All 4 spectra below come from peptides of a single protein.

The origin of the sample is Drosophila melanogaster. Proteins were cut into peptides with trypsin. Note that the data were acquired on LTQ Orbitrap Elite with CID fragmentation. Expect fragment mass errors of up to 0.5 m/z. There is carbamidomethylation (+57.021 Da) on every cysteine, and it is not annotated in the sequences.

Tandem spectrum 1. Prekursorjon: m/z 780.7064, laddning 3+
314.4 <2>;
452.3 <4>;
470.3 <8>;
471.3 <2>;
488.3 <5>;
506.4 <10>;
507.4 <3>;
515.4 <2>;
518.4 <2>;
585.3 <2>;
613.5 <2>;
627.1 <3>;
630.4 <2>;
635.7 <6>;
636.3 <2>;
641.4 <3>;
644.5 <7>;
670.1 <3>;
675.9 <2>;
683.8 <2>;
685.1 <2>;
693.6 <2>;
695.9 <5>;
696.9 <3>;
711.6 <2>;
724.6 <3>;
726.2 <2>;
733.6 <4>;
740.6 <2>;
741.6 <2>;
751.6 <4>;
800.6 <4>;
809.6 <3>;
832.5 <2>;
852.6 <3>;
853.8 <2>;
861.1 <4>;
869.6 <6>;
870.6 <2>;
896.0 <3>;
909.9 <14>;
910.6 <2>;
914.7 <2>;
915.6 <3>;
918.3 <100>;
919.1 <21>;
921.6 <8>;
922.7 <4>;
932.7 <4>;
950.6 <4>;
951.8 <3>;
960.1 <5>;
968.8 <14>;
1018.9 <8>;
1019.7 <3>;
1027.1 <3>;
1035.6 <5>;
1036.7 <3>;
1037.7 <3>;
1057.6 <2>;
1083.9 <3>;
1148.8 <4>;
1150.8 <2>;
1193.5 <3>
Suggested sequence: SSTETPPSYNQLNYNENLLR (99%)
Marked peaks:
506.4,b5
507.4,b5 13C
515.4,y4
644.5,y5
695.9,y11^2
869.6,y14^2
909.9,y15-NH3^2
918.3,y15^2
921.6,y7
922.7,y7 13C
950.6,b9
968.8,y16^2
1027.1,b18^2
1035.6,y8
1036.7,y8 13C
1148.8,y9

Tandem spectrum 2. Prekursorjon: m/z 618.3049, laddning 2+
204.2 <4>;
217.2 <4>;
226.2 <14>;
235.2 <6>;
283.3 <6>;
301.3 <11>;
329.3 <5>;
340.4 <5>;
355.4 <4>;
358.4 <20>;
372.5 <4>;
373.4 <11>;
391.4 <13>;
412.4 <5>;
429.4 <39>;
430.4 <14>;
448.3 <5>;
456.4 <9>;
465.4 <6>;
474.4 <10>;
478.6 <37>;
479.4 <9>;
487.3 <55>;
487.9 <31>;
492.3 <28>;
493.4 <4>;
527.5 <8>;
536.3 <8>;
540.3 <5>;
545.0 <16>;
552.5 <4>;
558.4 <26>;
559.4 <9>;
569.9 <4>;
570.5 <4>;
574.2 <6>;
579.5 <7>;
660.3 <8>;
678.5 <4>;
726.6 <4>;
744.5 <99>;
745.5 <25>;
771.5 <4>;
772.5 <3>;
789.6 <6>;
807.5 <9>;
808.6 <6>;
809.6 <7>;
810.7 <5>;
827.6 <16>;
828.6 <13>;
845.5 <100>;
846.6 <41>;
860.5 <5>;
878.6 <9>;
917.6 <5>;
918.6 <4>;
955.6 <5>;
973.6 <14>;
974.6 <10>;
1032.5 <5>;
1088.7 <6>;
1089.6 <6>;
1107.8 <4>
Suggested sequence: FDKTWEAGPGK (99%)
Marked peaks:
204.2,y2
235.2,a2
283.3,y3-H2O
301.3,y3
340.4,y4-H2O
358.4,y4
373.4,b3-H2O
391.4,b3
412.4,y5-NH3
429.4,y5
430.4,y5 13C
474.4,b4-H2O
478.6,y9-H2O^2
487.3,y9^2
492.3,b4
493.4,b4 13C
540.3,y6-H2O
545.0,y10^2
558.4,y6
559.4,y6 13C
678.5,b5
744.5,y7
745.5,y7 13C
789.6,b6-H2O
807.5,b6
808.6,b6 13C
827.6,y8-H2O
845.5,y8
846.6,y8 13C
860.5,b7-H2O
878.6,b7
917.6,b8-H2O
955.6,y9-H2O
973.6,y9
974.6,y9 13C
1032.5,b9
1088.7,y10
1089.6,b10

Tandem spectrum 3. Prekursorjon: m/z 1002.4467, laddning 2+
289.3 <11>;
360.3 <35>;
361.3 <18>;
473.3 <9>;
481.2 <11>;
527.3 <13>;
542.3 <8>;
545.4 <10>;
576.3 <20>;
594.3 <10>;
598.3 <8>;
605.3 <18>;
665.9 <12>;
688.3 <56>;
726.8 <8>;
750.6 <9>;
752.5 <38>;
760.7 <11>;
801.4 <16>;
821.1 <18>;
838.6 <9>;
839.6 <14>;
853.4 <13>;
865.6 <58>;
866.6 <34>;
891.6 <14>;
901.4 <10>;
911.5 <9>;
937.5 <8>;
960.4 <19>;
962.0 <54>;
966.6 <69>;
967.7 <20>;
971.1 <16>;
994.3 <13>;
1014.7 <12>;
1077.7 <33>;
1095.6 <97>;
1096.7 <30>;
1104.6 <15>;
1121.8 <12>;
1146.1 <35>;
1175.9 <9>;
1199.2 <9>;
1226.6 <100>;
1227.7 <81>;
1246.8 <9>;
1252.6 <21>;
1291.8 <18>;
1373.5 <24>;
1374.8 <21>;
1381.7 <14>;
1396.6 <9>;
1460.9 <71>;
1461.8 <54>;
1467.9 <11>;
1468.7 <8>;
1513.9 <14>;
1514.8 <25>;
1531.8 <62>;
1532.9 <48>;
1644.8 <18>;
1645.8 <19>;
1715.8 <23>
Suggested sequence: CQALASFMETLM[+15.9949]DEVSR (99%)
Marked peaks:
289.3,b2
360.3,b3
473.3,b4
527.3,b5-NH3
605.3,y5
752.5,y6
865.6,y7
866.6,y7 13C
966.6,y8
967.7,y8 13C
1095.6,y9
1096.7,y9 13C
1226.6,y10
1227.7,y10 13C
1252.6,b11
1381.7,b12-H2O
1460.9,y12
1461.8,y12 13C
1513.9,y13-H2O
1514.8,b13
1531.8,y13
1532.9,y13 13C
1644.8,y14
1645.8,y14 13C
1715.8,y15

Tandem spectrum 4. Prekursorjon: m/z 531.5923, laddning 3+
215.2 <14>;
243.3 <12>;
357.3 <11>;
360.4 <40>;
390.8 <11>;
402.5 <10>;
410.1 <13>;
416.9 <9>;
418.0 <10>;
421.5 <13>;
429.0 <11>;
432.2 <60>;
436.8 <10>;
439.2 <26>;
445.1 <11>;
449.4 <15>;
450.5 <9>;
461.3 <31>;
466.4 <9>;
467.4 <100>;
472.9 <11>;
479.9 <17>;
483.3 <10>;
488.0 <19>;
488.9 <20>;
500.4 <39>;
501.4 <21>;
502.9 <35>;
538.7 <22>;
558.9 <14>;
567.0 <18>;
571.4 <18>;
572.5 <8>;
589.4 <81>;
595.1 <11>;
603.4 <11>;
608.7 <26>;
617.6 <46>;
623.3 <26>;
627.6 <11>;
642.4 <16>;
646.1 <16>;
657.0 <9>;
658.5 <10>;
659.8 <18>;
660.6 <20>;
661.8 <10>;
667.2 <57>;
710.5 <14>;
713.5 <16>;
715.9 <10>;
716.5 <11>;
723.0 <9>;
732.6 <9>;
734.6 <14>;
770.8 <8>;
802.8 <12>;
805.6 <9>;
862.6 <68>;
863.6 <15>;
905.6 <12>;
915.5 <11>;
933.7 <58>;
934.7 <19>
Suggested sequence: LESM[+15.9949]TGVGAAAAGTGQR (99%)
Marked peaks:
243.3,b2
360.4,y3
461.3,y4
467.4,b10^2
479.9,y11^2
502.9,b11^2
538.7,b12^2
558.9,y13^2
567.0,b13^2
571.4,y6-H2O
572.5,y6-H2O 13C
589.4,y6
617.6,b14^2
646.1,b15^2
660.6,y7
661.8,y7 13C
716.5,b7-H2O
734.6,b7
802.8,y9
862.6,b9
863.6,b9 13C
933.7,b10
934.7,b10 13C

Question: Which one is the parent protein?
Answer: Period circadian protein (per, P07663).

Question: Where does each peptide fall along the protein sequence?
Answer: FDKTWEAGPGK (204-214), LESMTGVGAAAAGTGQR (215-231), CQALASFMETLMDEVSR (553-569), SSTETPPSYNQLNYNENLLR (606-625).

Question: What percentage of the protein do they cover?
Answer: 65 of 1224 residues (5%).